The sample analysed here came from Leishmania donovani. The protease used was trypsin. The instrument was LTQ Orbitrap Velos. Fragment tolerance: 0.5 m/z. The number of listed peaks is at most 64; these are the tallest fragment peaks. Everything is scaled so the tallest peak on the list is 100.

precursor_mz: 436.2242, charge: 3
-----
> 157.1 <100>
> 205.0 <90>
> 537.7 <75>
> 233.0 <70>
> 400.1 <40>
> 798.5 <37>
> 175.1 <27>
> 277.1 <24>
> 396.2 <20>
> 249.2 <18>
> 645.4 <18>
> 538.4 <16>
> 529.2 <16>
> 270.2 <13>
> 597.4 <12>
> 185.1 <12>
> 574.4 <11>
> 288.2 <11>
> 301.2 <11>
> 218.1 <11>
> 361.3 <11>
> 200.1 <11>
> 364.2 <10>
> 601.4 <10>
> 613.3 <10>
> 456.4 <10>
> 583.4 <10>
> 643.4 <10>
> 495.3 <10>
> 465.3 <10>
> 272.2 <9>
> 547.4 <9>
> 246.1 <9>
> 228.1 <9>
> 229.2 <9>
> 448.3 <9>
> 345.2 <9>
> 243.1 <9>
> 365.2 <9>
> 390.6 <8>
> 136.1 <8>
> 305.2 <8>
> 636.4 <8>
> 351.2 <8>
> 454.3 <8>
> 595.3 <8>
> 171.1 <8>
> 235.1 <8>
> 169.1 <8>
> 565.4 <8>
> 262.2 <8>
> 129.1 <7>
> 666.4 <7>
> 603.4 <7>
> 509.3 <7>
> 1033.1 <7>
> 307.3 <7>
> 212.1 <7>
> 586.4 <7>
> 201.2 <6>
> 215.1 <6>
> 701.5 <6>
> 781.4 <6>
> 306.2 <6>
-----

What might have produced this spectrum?
- TMYLSQEHVAK (99%)

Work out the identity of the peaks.
a2 = 205.0 | y9++ = 537.7 | b2 = 233.0 | y7++ = 400.1 | y7 = 798.5 | b3 = 396.2 | y2 = 218.1 | y2-H2O = 200.1 | y8++ = 456.4 | y5 = 583.4 | Y immonium = 136.1 | y4 = 454.3 | y5-H2O = 565.4 | y1-H2O = 129.1 | y10++ = 603.4 | b4 = 509.3 | b2-H2O = 215.1 | y7-NH3 = 781.4

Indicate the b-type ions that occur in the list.
b2, b3 and b4.